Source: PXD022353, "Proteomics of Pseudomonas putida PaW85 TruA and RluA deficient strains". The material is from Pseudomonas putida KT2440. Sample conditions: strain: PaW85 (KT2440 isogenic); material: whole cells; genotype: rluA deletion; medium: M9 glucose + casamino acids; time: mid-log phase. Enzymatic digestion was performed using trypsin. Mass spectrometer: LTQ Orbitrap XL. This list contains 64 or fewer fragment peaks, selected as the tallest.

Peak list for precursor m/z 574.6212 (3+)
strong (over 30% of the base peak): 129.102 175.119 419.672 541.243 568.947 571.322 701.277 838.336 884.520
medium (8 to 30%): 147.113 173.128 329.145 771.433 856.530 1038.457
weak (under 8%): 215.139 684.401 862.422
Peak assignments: {"y1 +R": 175.119, "y4 +HND": 541.243, "y5 +C[Carbamidomethyl]": 701.277, "y6 +H": 838.336, "y6 2+": 419.672, "y8 +SL": 1038.457, "b5": 571.322, "b6 +I": 684.401, "b7 +S": 771.433, "b8 +L": 884.520, "a8": 856.530, "precursor-NH3 3+": 568.947}
Proposed peptide: RDSVIISLHC[Carbamidomethyl]HNDR
Confidence: possible, 50%
Lower-ranked matches: RDSVLISLHC[Carbamidomethyl]HNDR - possible, 50%
Observed mass: 1720.842 Da